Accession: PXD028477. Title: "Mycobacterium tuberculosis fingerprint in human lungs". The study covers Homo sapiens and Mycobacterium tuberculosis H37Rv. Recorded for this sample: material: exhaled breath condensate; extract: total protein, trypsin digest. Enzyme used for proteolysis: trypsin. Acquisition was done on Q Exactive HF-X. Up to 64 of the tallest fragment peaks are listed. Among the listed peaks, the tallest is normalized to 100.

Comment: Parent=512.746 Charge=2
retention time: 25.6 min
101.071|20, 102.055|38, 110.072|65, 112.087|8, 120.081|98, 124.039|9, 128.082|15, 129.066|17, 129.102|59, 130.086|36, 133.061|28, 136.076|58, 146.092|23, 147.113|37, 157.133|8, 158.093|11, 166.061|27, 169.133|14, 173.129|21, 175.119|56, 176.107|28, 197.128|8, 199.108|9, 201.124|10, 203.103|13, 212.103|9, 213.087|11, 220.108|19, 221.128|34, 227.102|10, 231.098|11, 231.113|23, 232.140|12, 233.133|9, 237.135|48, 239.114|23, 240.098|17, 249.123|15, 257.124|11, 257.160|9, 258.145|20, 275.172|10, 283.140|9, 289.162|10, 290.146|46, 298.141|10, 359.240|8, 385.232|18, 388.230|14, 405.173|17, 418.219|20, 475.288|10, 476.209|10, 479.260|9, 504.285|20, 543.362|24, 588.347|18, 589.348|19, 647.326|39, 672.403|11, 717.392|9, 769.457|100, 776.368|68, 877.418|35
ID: FTETQWGR
ID confidence: 99%
Modified residues: none | Chemical formula: C46H65N13O14 | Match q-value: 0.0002 | Organism: Mycobacterium tuberculosis | Order taken from the database: T4-Q5
Labelled peaks:
101.071|20 immonium Q, 102.055|38 immonium E, 110.072|65 none, 112.087|8 immonium R-NH3, 120.081|98 immonium F, 124.039|9 none, 128.082|15 none, 129.066|17 none, 129.102|59 none, 130.086|36 none, 133.061|28 none, 136.076|58 none, 146.092|23 none, 147.113|37 none, 157.133|8 none, 158.093|11 y1-NH3, 166.061|27 none, 169.133|14 none, 173.129|21 none, 175.119|56 y1, 176.107|28 none, 197.128|8 none, 199.108|9 none, 201.124|10 none, 203.103|13 none, 212.103|9 none, 213.087|11 none, 220.108|19 none, 221.128|34 a2, 227.102|10 none, 231.098|11 none, 231.113|23 b2-H2O, 232.140|12 y2, 233.133|9 none, 237.135|48 none, 239.114|23 none, 240.098|17 none, 249.123|15 b2, 257.124|11 none, 257.160|9 none, 258.145|20 none, 275.172|10 none, 283.140|9 none, 289.162|10 none, 290.146|46 none, 298.141|10 none, 359.240|8 none, 385.232|18 none, 388.230|14 none, 405.173|17 none, 418.219|20 y3, 475.288|10 none, 476.209|10 none, 479.260|9 none, 504.285|20 none, 543.362|24 none, 588.347|18 none, 589.348|19 none, 647.326|39 y5, 672.403|11 none, 717.392|9 none, 769.457|100 none, 776.368|68 y6, 877.418|35 y7
Probable second peptide in the scan: QQPEAIALR (2+), giving b2 257.124, y3 359.240, y5 543.362, y6 672.403, y7 769.457